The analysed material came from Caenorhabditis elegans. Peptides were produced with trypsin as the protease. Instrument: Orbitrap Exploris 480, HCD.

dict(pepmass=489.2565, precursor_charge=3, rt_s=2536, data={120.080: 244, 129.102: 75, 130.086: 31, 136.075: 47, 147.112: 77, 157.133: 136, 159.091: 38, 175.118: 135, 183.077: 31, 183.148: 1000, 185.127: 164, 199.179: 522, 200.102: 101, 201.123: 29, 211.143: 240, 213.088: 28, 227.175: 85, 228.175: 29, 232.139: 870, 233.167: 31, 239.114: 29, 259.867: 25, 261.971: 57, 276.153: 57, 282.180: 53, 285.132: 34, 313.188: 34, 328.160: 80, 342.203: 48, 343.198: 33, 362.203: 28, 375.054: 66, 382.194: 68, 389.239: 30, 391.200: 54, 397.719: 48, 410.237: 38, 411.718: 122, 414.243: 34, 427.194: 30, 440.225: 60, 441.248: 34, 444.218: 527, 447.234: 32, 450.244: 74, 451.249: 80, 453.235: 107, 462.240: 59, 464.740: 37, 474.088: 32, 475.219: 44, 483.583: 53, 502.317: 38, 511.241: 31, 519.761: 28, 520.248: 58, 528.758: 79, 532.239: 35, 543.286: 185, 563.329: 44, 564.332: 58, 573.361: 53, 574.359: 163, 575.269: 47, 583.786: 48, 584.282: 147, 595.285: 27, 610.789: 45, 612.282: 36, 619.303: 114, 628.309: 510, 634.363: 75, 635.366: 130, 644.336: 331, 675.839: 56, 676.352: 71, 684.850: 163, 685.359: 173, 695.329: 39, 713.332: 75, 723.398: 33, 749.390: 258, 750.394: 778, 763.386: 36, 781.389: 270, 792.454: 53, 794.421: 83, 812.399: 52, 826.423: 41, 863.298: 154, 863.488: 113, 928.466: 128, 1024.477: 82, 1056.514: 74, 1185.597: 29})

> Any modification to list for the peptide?
No, none to report.

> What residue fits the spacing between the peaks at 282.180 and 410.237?
The interval measures 128.057 and matches glutamine (Q), residue mass 128.059.

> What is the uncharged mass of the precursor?
With 1.00728 as the proton mass, (m/z − 1.00728) × 3 = 1464.748 Da.

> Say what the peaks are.
y1 +R 175.118
y2 +G 232.139
y4 +PD 444.218
y5 +V 543.286
y6 +T 644.336
y7 +H 781.389
y7²⁺ 391.200
y8 +F 928.466
y8²⁺ 464.740
y9 +Q 1056.514
y9²⁺ 528.758
y11²⁺ +AQ 628.309
y12²⁺ +I 684.850
b2 +PI 211.143
b3 +A 282.180
b4 +Q 410.237
b6 +QF 685.359
b7²⁺ +H 411.718
b8²⁺ +T 462.240
y4-NH3 427.194
y7-H2O 763.386
y7-H2O²⁺ 382.194
y9-H2O²⁺ 519.761
y9-NH3²⁺ 520.248
y10-H2O²⁺ 583.786
y10-NH3²⁺ 584.282
y11-H2O²⁺ 619.303
y12-H2O²⁺ 675.839
b8-H2O²⁺ 453.235
a2 183.148
precursor-NH3³⁺ 483.583
int. IA-CO 157.133
int. IA 185.127
int. AQ 200.102
int. TV 201.123
int. PD 213.088
int. HT 239.114
int. FH 285.132
int. IAQ 313.188
int. AQQ 328.160
immonium F 120.080

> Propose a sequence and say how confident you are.
PIAQQFHTVPDGR (99%)